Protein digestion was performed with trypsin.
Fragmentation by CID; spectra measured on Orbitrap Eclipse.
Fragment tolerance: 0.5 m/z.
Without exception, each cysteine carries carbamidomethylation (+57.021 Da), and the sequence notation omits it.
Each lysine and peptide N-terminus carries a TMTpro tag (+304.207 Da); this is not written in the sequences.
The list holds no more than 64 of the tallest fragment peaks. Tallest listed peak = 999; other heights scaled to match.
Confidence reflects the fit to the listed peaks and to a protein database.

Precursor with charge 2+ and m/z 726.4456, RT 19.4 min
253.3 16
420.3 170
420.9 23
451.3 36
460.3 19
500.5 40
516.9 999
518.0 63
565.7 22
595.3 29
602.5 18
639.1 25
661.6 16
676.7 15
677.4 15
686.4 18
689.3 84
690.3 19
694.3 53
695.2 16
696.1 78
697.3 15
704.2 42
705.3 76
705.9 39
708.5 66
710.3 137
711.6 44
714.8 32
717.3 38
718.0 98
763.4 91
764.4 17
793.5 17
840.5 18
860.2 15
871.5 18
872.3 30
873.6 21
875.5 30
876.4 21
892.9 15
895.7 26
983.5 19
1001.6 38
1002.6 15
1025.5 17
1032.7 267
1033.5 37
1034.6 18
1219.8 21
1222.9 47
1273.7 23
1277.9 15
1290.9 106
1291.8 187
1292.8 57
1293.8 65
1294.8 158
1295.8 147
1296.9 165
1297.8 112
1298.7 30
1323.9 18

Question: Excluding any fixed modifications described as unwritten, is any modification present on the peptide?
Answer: No, none to report.

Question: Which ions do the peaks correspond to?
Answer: b1 (420.3) | y1 (451.3) | y7^2+ (516.9) | y3 (595.3) | b3 (689.3) | b3 iso1 (690.3) | y5 (763.4) | y5 iso1 (764.4) | b7 (1001.6) | b7 iso1 (1002.6) | y7 (1032.7) | y7 iso1 (1033.5)

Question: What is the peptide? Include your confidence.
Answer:
1. DLRPAGSK 0.90

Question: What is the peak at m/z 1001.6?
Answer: That's b7 at m/z 1001.6, in other words the first 7 residues (DLRPAGS), charge 1+.

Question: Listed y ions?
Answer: y1, y3, y5 and y7.